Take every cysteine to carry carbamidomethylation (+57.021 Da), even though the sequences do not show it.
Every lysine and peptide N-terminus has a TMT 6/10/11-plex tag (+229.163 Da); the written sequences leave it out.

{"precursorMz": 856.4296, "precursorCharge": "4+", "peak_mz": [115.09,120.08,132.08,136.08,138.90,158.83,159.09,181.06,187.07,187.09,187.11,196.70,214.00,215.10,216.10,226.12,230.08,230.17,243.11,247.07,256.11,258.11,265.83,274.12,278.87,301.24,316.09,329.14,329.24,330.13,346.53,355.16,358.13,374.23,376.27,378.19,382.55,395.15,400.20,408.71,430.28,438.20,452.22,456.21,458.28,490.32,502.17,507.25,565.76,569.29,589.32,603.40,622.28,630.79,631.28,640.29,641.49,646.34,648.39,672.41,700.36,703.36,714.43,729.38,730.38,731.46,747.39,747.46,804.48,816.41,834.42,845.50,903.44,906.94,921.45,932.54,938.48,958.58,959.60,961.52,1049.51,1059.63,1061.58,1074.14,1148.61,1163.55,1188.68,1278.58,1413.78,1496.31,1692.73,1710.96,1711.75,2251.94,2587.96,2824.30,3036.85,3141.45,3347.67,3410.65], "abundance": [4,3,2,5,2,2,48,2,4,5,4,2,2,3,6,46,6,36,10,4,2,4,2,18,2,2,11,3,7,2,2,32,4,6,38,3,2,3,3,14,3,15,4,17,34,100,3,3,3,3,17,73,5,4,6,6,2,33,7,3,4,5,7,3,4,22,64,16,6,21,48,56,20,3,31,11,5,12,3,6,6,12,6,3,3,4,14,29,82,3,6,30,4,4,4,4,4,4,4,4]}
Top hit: VEMGTSSQNDVDMSWIPQETLNQINK, 0.99
Modified residues: only the fixed ones; Chemical formula: C140[13C]8H238N36[15N]2O50S2; Monoisotopic mass: 3421.6900 Da; Precursor error: -0.2 ppm; Share of listed intensity explained: 78%; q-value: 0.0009; Organism: Homo sapiens; Precursor neutral mass: 3421.689 Da; Order not shown by the fragments: V11-I16, P17-Q18
Peak annotations: 376.27 y1, 490.32 y2, 603.40 y3, 731.46 y4, 845.50 y5, 958.58 y6, 1059.63 y7, 1188.68 y8, 1413.78 y10, 329.24 b1, 458.28 b2, 589.32 b3, 646.34 b4, 747.39 b5, 834.42 b6, 921.45 b7, 1049.51 b8, 1163.55 b9, 1278.58 b10, 714.43 y4-NH3, 729.38 b5-H2O, 816.41 b6-H2O, 903.44 b7-H2O, 1692.73 b14-H2O, 301.24 a1, 430.28 a2, 187.11 internal DV-CO, 215.10 internal DV, 216.10 internal SQ, 226.12 internal PQ, 230.08 internal ND, 243.11 internal QN, 247.07 internal DM, 256.11 internal SW-H2O, 258.11 internal QE, 274.12 internal SW, 329.14 internal NDV, 330.13 internal DVD, 355.16 internal PQE, 358.13 internal QND, 456.21 internal PQET, 569.29 internal PQETL, 159.09 imm. W, 230.17 tag ion

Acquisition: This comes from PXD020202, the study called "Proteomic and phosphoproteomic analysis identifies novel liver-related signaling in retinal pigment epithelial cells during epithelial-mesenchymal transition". This one is from Homo sapiens. enzyme=trypsin. The mass spectrometer used for acquisition was Q Exactive. Fragment m/z values are singly charged equivalents where a charge could be assigned, and as recorded otherwise.